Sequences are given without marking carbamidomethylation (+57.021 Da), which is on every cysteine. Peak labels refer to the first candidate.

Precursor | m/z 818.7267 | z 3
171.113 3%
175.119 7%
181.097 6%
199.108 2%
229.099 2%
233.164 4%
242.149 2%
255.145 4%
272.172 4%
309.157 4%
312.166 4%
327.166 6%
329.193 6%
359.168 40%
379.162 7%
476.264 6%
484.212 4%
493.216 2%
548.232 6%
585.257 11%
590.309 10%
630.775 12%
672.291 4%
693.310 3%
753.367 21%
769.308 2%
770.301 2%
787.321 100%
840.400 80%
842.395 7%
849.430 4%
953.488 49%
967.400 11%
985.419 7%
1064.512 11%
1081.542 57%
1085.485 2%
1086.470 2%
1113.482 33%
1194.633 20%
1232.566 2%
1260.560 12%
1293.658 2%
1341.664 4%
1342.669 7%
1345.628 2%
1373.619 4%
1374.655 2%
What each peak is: 787.321 b7; 840.400 y7; 1081.542 y9; 953.488 y8; 359.168 b3; 1113.482 b10; 753.367 y6; 1194.633 y10; 1260.560 b11; 630.775 b11++; 1064.512 y9-NH3; 967.400 b9-H2O; 585.257 b5; 590.309 y5; 175.119 y1; 985.419 b9; 842.395 b15-H2O++; 181.097 PT-H2O internal; 548.232 b10-H2O++; 476.264 y4; 329.193 y3; 327.166 PTQ internal; 312.166 y3-NH3; 484.212 b9-H2O++; 272.172 y2; 255.145 y2-NH3; 672.291 b6; 309.157 PTQ-H2O internal; 1373.619 b12; 171.113 PT-CO internal; 1085.485 a10; 199.108 PT internal; 242.149 LQ internal; 770.301 b7-NH3; 769.308 b7-H2O; 493.216 b9++
Proposed sequence: RSDPESDPTQFLQISYNFGPR 0.99
Monoisotopic mass: 2453.1612 Da
Share of listed intensity explained: 93%
Bond coverage: 16 of 20
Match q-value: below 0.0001
Residues the ladder does not order: R1-D3, P4-E5, P8-T9

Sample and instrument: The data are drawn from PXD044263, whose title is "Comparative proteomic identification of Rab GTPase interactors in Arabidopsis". The sample was obtained from Arabidopsis thaliana. The sample: strain: Col-0; material: roots; treatment: naphthyl acetic acid; dose: 5 µM; time: 3 days after treatment (17 days growth); medium: 0.3x Murashige and Skoog, 1% sucrose, liquid; extract: anti-GFP co-immunoprecipitation of crosslinked microsomes. The peptides result from digestion with trypsin. The instrument in this experiment was Q Exactive.